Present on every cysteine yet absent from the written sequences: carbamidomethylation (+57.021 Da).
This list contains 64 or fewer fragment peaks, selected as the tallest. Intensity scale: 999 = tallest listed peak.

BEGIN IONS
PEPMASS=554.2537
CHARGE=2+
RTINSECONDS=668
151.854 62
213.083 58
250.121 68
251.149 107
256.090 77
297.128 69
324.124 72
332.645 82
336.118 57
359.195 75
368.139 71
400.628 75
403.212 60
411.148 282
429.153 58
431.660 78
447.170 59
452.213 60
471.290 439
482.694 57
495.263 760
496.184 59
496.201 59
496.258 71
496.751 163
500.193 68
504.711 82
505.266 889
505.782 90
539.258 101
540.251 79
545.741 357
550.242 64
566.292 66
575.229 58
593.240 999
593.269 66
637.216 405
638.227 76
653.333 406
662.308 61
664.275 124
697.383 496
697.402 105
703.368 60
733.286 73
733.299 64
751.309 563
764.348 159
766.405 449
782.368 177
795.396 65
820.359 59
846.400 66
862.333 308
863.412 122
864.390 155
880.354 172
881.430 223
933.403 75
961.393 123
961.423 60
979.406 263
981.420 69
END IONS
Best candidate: KDS(ph)PEPQVK - 99%
Mods: phosphorylation on S3
Formula: C44H75N12O19P
Precursor mass error: -7.3 ppm
Intensity explained: 42%
Bond coverage: 6 of 8
Protein match: Calmin (CLMN, Q96JQ2)
Taxon: Homo sapiens
Observed mass: 1106.493 Da
Residues the ladder does not order: P4-E5, P6-Q7
Fragment annotation: precursor-98^2+ (505.27); y6 (697.38); y7-98 (766.41); y4 (471.29); b5 (637.22); precursor-17^2+ (545.74); b7 (862.33); y8 (979.41); y8-98 (881.43); b7-98 (764.35); y7 (864.39); b8 (961.39); b8-98 (863.41); b7^2+ (431.66); a8 (933.40); internal PEPQ (452.21)

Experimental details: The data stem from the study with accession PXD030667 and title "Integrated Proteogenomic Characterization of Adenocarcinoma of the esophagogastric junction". Sampled organism(s): Homo sapiens. The digesting enzyme was trypsin. Instrument = autoflex.